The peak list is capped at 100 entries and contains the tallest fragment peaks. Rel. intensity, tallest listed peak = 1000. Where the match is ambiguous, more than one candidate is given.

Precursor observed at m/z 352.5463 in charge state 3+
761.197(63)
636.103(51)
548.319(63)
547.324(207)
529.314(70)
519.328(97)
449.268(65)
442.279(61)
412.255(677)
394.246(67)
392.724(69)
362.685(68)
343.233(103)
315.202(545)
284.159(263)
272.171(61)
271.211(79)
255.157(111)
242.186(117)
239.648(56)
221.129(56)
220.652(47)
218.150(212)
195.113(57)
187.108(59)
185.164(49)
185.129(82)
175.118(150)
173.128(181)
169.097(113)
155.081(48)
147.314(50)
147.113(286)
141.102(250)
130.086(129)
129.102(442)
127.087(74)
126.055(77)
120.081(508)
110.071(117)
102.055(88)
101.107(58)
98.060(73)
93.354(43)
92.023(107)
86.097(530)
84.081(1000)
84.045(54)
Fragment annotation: y1 +K = 147.113, y2 +A = 218.150, y3 +P = 315.202, y4 +P = 412.255, y5(2+) +P = 255.157, b2 +KL = 242.186, b3 +T = 343.233, b5 +FG = 547.324, y1-18 = 129.102, y1-17 = 130.086, y4-18 = 394.246, b5-18 = 529.314, a1 = 101.107, a5 = 519.328, internal GP-28 = 127.087, internal PA-28 = 141.102, internal GP = 155.081, internal PA = 169.097, internal PP = 195.113, K-17 immonium = 84.081, L/I immonium = 86.097, F immonium = 120.081
Putative IDs: {"KLTFGPPPAK": "confident, 99%"}
PTMs: none | Elemental formula: C51H82N12O12 | Calculated monoisotopic mass: 1054.6175 Da | Error: -0.4 ppm | Explained intensity: 73% | Source protein: Delta-1-pyrroline-5-carboxylate synthase (LOC103511889, A0A3Q0J2Y8) | Organism: Diaphorina citri | Precursor neutral mass: 1054.617 Da

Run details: Sample origin: Diaphorina citri. The study compares protein profiles of blue and non-blue (gray and yellow) color morphs of the Asian citrus psyllid, which differ in flight capacity and in how efficiently they transmit the Huanglongbing-associated bacterium. It also asks how infection with that bacterium changes the abundance of immunity-related proteins in each morph. The digestion used trypsin. Measured on Q Exactive.